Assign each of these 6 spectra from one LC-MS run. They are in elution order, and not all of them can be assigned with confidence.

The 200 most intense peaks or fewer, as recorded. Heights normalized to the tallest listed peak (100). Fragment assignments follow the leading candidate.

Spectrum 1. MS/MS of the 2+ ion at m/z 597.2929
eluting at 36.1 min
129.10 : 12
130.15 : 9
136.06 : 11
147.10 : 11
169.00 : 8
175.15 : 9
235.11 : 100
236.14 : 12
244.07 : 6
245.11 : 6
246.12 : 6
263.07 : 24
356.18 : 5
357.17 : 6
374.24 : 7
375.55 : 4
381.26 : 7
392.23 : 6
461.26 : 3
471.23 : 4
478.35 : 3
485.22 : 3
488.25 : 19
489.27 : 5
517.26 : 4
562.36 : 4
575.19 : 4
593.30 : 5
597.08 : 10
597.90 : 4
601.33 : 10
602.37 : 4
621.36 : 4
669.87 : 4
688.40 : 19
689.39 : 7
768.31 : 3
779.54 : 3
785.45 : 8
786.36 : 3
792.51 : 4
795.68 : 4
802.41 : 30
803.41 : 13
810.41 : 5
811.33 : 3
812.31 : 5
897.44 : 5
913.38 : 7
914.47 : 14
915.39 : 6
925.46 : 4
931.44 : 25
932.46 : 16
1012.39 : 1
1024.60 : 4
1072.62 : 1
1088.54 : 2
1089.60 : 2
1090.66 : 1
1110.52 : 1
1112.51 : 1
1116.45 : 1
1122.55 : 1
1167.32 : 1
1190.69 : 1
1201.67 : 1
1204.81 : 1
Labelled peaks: y1 +R (175.15), y2 +A (246.12), y3 +Q (374.24), y4 +N (488.25), y5 +L (601.33), b2 +CM (235.11), b6 (593.30), y3-H2O (356.18), y3-NH3 (357.17), y4-NH3 (471.23), y10-H2O (1072.62), b6-H2O (575.19), b7-H2O (688.40), b8-H2O (802.41), b9-NH3 (931.44), y4 iso1 (489.27), y5 iso1 (602.37), b7-H2O iso1 (689.39), b9-NH3 iso1 (932.46)
Proposed sequence: CMGTVTLNQAR
Match confidence: 0.80
Also possible: CMGVTTLNQAR (0.10)
The order of two neighbouring residues is in doubt.

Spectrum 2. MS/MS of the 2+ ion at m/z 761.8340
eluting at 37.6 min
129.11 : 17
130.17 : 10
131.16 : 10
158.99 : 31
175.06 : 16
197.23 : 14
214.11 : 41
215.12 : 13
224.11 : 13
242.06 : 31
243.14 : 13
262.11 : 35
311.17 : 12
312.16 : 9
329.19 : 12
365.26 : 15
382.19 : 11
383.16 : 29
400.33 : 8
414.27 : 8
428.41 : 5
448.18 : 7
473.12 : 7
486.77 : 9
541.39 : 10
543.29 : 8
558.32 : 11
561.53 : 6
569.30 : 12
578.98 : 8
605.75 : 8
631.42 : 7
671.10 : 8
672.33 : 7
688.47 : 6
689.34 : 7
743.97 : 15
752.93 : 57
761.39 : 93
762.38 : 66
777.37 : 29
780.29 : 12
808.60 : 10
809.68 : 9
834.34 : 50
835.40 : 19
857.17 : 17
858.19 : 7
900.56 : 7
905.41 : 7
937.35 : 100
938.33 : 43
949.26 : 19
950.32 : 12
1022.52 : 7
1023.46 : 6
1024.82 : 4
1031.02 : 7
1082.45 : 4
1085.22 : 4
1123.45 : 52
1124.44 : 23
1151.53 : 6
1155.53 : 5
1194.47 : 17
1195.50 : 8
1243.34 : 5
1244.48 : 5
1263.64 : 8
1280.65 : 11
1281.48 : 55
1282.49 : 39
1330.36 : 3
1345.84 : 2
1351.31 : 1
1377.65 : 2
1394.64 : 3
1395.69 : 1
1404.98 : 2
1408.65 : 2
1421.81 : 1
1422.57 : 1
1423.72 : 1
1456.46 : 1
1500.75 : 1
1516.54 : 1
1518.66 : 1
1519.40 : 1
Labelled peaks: y1 +R (175.06), y2 +S (262.11), y7 (777.37), y8 +G (834.34), y9 +C (937.35), y10 +W (1123.45), y11 +A (1194.47), y12 +S (1281.48), y13 +L (1394.64), b2 +QL (242.06), b3 +S (329.19), b4 +A (400.33), b6 +WC (689.34), y12-H2O (1263.64), b2-H2O (224.11), b3-H2O (311.17), b4-H2O (382.19), b4-NH3 (383.16), b5-NH3 (569.30), a2 (214.11), a5 (558.32), prec-H2O++ (752.93), imm(W) (158.99), y8 iso1 (835.40), y9 iso1 (938.33), y10 iso1 (1124.44), y11 iso1 (1195.50), y12 iso1 (1282.49), y13 iso1 (1395.69)
Proposed sequence: QLSAWCGPSSEDSR
Match confidence: 0.90

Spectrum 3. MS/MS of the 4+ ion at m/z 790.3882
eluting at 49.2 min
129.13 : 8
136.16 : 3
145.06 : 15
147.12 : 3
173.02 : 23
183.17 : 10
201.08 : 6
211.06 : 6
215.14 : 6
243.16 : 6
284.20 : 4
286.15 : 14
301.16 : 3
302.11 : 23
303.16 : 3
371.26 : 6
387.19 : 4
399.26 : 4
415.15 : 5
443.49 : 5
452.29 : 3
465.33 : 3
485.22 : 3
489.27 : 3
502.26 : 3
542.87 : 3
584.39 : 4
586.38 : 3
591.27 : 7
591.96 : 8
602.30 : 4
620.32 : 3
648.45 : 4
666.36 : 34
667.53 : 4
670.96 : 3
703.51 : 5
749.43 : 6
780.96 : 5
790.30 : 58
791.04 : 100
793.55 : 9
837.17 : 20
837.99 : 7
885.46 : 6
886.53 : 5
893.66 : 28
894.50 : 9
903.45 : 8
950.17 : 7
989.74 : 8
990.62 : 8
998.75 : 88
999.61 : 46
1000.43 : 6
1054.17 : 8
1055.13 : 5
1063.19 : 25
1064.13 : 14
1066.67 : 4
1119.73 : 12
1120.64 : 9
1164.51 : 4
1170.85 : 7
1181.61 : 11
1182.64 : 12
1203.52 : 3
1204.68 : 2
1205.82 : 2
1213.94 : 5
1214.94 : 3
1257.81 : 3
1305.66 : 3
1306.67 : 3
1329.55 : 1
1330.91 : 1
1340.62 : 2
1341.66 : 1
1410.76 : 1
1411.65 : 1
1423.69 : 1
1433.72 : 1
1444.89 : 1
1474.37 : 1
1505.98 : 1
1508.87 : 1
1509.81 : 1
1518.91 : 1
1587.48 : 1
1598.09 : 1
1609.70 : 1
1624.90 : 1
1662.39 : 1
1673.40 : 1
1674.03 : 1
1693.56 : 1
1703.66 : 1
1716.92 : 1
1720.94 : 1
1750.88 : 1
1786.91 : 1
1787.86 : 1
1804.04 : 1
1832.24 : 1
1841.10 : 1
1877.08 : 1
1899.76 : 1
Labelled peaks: y1 +K (147.12), y4 +TNC (465.33), y6 +NS (666.36), y10 (1066.67), y11 +H (1203.52), y11++ (602.30), y12++ +H (670.96), y15++ +SSA (793.55), y16++ +S (837.17), y17++ +I (893.66), y18++ +I (950.17), y19++ +P (998.75), y20++ +E (1063.19), y21++ +L (1119.73), b2 +TA (173.02), b3 +E (302.11), b4 +L (415.15), b5 +S (502.26), y1-H2O (129.13), y19-H2O++ (989.74), y20-H2O++ (1054.17), b3-H2O (284.20), b10-H2O (903.45), a2 (145.06), a4 (387.19), y6 iso1 (667.53), y11 iso1 (1204.68)
Proposed sequence: TAELSGSSSTLEPIISSSAHHVTTVNSTNCK
Match confidence: 0.90

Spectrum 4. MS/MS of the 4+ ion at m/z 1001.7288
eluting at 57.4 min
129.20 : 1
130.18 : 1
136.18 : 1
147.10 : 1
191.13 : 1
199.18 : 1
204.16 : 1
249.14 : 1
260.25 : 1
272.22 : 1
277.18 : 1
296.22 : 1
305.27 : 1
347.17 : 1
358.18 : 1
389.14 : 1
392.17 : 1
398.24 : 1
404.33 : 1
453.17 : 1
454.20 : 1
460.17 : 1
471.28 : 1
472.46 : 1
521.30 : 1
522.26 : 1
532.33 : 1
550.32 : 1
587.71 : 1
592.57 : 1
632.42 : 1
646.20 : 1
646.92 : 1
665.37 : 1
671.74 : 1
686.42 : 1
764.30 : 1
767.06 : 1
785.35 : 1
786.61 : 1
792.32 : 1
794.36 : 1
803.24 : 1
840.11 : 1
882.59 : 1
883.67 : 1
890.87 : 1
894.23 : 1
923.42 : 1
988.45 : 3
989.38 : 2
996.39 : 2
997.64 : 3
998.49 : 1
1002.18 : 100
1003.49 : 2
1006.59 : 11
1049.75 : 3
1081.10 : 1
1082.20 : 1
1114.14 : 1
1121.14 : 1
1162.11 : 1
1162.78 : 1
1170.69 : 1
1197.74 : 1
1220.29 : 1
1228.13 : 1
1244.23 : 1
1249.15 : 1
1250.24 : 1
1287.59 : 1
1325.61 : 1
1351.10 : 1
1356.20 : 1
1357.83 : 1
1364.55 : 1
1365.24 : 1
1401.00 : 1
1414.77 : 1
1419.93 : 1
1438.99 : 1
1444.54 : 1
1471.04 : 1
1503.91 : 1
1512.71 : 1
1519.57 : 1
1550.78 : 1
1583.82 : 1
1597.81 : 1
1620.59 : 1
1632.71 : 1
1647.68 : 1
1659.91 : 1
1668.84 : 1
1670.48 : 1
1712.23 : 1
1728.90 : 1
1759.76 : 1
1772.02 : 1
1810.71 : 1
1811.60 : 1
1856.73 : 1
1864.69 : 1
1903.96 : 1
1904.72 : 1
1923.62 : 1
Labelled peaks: y1 +K (147.10), y2 +L (260.25), y5 +SSS (521.30), y7 +QD (764.30), y16++ (882.59), y18++ +VE (996.39), y20++ +NG (1082.20), b9 (988.45), b21++ (1121.14), b26+++ (923.42), b30+++ (1081.10), b32+++ +QD (1162.11), b35+++ +SSS (1249.15), y1-H2O (129.20), y28+++ or b19++ (1006.59), prec-H2O++++ (997.64), y5 iso1 (522.26), b9 iso1 (989.38)
Proposed sequence: EGNRDTSLDFRPVVSPANGVEGVRVDQDDDQDSSSLK
Match confidence: 0.90
Precursor error: +1.7 ppm
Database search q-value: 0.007
Stretches of unproven order: E1-D9, F10-A17, N18-G19, V20-E21, G22-D26, Q27-D30, Q31-D32

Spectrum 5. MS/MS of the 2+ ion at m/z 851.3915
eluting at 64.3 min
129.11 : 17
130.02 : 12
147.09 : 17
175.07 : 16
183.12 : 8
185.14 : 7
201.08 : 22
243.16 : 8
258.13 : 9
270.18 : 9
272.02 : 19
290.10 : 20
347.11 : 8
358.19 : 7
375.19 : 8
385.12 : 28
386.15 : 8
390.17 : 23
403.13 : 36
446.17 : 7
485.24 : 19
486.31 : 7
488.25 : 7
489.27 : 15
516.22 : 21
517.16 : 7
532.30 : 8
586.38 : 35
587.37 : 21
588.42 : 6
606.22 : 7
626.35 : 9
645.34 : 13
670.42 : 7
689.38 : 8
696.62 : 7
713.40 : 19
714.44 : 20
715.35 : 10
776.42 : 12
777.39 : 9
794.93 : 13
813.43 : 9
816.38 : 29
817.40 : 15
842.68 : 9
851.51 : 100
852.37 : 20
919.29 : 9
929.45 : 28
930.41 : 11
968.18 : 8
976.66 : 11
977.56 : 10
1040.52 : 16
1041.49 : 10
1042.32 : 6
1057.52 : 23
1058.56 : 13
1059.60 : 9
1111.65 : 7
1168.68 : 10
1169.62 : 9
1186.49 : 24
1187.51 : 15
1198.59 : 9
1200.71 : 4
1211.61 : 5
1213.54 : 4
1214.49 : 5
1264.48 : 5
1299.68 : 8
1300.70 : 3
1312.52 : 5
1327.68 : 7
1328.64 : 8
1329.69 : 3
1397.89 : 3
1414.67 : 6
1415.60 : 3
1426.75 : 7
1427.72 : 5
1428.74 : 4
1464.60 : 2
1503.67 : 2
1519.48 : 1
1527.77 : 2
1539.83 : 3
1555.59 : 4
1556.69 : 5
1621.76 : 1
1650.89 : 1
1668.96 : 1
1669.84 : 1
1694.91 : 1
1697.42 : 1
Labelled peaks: y1 +K (147.09), y3 +NE (390.17), y4 +V (489.27), y5 +H (626.35), y6 +S (713.40), y7 +C (816.38), y8 +L (929.45), y9 +Q (1057.52), y10 +E (1186.49), y11 +L (1299.68), y12 +D (1414.67), y14++ +SS (794.93), b2 +[+42.0106]-AS (201.08), b4 +SD (403.13), b5 +L (516.22), b6 +E (645.34), b11 (1213.54), b12 +V (1312.52), b13 +N (1426.75), b14 +E (1555.59), y1-H2O (129.11), y2-H2O (258.13), b2-H2O (183.12), b3-H2O (270.18), b4-H2O (385.12), a4 (375.19), a5 (488.25), a14 (1527.77), prec-H2O++ (842.68), b4-H2O iso1 (386.15), b5 iso1 (517.16), y7 iso1 (817.40), y8 iso1 (930.41), y9 iso1 (1058.56), y10 iso1 (1187.51), y11 iso1 (1300.70), y12 iso1 (1415.60), b13 iso1 (1427.72)
Proposed sequence: [+42.0106]-ASSDLEQLCSHVNEK
Match confidence: 0.90

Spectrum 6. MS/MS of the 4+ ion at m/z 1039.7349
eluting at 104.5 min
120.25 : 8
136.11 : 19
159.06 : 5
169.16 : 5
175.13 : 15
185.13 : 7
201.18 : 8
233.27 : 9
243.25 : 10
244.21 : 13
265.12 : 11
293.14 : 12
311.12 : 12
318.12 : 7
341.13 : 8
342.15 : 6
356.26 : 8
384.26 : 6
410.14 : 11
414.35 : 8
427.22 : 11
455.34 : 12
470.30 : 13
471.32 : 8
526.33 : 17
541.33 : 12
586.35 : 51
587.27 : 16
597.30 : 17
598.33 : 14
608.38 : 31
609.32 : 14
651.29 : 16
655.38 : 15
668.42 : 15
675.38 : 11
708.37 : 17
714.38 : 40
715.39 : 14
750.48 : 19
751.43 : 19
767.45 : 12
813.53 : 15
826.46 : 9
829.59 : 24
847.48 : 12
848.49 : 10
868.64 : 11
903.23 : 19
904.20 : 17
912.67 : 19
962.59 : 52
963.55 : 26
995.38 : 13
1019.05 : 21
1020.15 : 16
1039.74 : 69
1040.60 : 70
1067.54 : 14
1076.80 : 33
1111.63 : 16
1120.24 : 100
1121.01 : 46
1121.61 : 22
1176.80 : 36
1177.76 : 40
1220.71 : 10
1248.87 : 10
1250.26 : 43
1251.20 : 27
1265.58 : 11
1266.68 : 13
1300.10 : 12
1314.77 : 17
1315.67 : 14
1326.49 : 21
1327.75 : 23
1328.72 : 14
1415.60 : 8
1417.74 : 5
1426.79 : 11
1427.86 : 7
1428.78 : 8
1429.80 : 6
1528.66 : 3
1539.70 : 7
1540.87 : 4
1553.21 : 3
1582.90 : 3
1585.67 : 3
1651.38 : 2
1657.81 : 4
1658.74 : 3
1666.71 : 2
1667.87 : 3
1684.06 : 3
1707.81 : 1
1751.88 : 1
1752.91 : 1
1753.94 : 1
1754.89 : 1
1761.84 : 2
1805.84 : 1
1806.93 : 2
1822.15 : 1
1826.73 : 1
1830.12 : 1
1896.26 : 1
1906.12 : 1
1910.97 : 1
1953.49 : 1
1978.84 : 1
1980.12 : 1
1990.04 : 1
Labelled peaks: y1 +R (175.13), y5 (608.38), y15++ (847.48), y17++ +TE (962.59), y18++ +I (1019.05), y19++ +D (1076.80), y20++ +S (1120.24), y21++ +L (1176.80), y22++ +F (1250.26), y23++ +E (1314.77), y25++ +DL (1428.78), b2 +YE (293.14), b12 (1415.60), b12++ (708.37), b13 +L (1528.66), b14 +E (1657.81), b14++ (829.59), b26++ (1539.70), y19-H2O++ (1067.54), a2 (265.12), imm(F) (120.25), imm(Y) (136.11), imm(W) (159.06), y5 iso1 (609.32), b14 iso1 (1658.74)
Proposed sequence: YEEGLVHNGWDDLEFLSDITEEDLEEAGVQDPAHKR
Match confidence: 0.90
Precursor error: +3.0 ppm
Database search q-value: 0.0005
Stretches of unproven order: Y1-E2, E3-D11, T20-E21, E22-E26, A27-D31, P32-K35

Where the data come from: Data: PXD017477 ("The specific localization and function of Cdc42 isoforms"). The sample comes from Homo sapiens. Conditions of this sample: strain: HEK; material: cell lysate; extract: GFP-Trap immunoprecipitation, on-bead trypsin/LysC digest; time: 2 days after transfection. Protease: trypsin. The fragmentation method was HCD, and the measurements were made on Orbitrap Fusion. Fragment m/z values are accurate only to about 0.5.